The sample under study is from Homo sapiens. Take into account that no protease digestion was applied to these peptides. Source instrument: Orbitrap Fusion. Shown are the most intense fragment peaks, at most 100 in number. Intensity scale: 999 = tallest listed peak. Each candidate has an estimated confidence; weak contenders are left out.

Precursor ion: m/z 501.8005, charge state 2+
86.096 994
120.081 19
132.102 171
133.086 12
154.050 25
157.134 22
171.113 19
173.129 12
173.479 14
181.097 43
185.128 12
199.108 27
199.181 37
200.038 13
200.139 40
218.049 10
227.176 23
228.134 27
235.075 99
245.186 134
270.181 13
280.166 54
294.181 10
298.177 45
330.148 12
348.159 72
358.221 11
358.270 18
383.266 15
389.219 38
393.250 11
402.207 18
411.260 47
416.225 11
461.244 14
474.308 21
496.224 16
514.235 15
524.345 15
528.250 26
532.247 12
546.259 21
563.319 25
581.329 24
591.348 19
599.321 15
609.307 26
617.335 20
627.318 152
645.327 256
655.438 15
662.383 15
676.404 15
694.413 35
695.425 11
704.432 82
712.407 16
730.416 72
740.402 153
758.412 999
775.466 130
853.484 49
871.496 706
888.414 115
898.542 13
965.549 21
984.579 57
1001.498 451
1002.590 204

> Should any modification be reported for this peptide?
Reportable modification: yes; oxidation on M2.

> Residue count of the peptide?
Residue count: 9.

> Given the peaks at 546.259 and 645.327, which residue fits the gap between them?
The interval measures 99.068 and matches valine (V), residue mass 99.068.

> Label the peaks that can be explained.
y1 = 132.102; y2 = 245.186; y3 = 358.270; y6 = 655.438; b2 = 235.075; b3 = 348.159; b5 = 546.259; b6 = 645.327; b7 = 758.412; b8 = 871.496; y2-H2O = 227.176; b3-H2O = 330.148; b5-H2O = 528.250; b6-CH4SO = 581.329; b6-H2O = 627.318; b7-CH4SO = 694.413; b7-H2O = 740.402; b8-H2O = 853.484; a6 = 617.335; a7 = 730.416; precursor = 1002.590; internal PT-CO = 171.113; internal PT-H2O = 181.097; internal PT = 199.108; internal PTV-H2O = 280.166; internal PTV = 298.177; internal LPTV = 411.260; internal PTVLI = 524.345; imm(L/I) = 86.096

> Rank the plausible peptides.
SM[Oxidation]LPTVLII
Chance of being right: 99%

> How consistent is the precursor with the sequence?
theoretical_mz=501.7988; error=+3.3 ppm.

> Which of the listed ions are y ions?
y1, y2, y3 and y6.